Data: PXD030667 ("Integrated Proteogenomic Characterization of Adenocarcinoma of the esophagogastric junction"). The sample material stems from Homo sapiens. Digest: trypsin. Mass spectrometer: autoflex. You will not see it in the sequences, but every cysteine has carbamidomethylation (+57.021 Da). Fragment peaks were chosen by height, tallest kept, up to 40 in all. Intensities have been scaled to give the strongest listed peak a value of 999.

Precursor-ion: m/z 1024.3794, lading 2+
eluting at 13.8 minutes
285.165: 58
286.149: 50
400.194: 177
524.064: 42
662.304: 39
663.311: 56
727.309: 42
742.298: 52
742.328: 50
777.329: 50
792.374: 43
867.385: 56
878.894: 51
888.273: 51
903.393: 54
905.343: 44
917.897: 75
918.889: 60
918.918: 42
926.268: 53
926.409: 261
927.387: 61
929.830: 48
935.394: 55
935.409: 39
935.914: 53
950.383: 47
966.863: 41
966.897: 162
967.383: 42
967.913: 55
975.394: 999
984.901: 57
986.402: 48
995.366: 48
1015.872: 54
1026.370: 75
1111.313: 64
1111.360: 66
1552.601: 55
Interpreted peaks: 662.304 y5, 777.329 y6, 1111.313 y8, 286.149 b2, 400.194 b3, 975.394 prec-H3PO4 2+, 1015.872 prec-NH3 2+
Sequences that fit:
  RENPPVEDS[Phospho]S[Phospho]DEDDKR (90%)
PTMs: phosphorylation on S9 and phosphorylation on S10
Calculated monoisotopic mass: 2046.7569 Da
Error: -6.2 ppm
Backbone bonds with an ion: 5 of 15
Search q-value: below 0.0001
From protein: Dolichyl-diphosphooligosaccharide--protein glycosyltransferase subunit STT3B (STT3B, Q8TCJ2)
Protein positions: 490-505
Taxon: Homo sapiens
Measured neutral mass: 2046.744 Da
Order not shown by the fragments: R1-E2, P4-D8, E12-R16